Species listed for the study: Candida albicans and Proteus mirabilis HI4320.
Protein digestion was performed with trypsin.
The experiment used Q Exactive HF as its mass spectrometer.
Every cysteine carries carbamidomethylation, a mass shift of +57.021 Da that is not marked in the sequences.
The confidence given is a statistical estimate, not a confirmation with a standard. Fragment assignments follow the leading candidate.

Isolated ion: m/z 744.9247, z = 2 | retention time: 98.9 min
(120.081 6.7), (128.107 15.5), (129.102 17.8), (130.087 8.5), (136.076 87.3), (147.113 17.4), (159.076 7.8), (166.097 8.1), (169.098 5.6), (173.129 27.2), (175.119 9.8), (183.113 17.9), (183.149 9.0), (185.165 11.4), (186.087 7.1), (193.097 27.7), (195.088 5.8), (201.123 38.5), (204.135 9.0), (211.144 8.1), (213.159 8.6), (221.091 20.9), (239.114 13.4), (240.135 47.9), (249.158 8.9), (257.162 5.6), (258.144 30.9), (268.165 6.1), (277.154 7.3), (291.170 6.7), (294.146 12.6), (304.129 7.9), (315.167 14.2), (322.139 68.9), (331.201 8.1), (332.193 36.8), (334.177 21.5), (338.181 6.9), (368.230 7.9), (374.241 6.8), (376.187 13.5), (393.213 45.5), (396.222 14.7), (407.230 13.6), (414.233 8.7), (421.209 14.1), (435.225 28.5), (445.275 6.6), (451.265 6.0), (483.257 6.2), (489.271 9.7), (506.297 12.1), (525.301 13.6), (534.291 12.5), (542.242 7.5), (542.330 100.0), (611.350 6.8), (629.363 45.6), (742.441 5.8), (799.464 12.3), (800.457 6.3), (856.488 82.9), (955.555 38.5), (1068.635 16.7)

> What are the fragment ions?
129.102 y1-H2O
130.087 y1-NH3
136.076 imm(Y)
147.113 y1
159.076 int(TG)
173.129 a2
183.113 b2-H2O
183.149 int(PL-CO)
185.165 int(LV-CO)
186.087 int(GQ)
193.097 int(GY-CO)
201.123 b2
211.144 int(PL)
213.159 int(LV)
221.091 int(GY)
240.135 b3-H2O
249.158 int(YL-CO)
257.162 y2-H2O
258.144 b3
268.165 int(PLG)
277.154 int(YL)
304.129 int(TGY-H2O)
315.167 y3-NH3
322.139 int(TGY)
332.193 y3
334.177 int(GYL)
393.213 a4
396.222 int(PLGQ)
421.209 b4
435.225 int(TGYL)
445.275 y4
506.297 a5
525.301 y5-NH3
534.291 b5
542.330 y5
611.350 y6-H2O
629.363 y6
742.441 y7
799.464 y8
856.488 y9
955.555 y10
1068.635 y11

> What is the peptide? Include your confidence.
VTGYLVGGISPLGQK
Posterior probability: 99%

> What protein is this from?
Cys-tRNA(Pro)/Cys-tRNA(Cys) deacylase (PMI2176, B4F1P4, Proteus mirabilis), residues 95 to 109.

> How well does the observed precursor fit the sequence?
Theory gives m/z 744.9247; the error is then 0.0 ppm.

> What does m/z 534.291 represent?
The signal at m/z 534.291 corresponds to b5, namely the first 5 residues (VTGYL), charge 1+.